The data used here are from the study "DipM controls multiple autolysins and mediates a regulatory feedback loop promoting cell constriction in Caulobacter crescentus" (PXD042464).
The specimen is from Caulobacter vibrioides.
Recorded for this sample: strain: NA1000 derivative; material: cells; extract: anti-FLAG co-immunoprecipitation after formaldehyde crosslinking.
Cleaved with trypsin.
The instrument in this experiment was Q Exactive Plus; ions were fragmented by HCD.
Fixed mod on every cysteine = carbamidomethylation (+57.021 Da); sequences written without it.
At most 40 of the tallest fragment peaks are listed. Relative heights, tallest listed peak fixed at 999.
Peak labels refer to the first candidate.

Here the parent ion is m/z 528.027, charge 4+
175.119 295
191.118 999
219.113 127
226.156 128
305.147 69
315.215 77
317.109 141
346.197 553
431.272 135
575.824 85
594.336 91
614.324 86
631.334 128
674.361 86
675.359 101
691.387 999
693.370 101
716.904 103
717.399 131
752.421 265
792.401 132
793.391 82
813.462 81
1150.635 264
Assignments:
mz,ion
175.119,y_1
431.272,y_4
594.336,y_5
691.387,y_6
346.197,y_6 2+
1150.635,y_10
575.824,y_10 2+
716.904,y_13 2+
752.421,y_14 2+
219.113,b_2
674.361,y_6-NH3
191.118,a_2
226.156,internal PK
317.109,internal SDN
Plausible peptides:
  AFSDNAAGPKPYAKPYAGKR (90%)
Modified residues: none | Share of listed intensity explained: 81% | Bonds covered: 8 of 19 | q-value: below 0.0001 | Protein: DEAD-box RNA helicase-like protein (CCNA_01546, A0A0H3C896) | Protein positions: 686-705 | Taxon: Caulobacter vibrioides | Observed mass: 2108.079 Da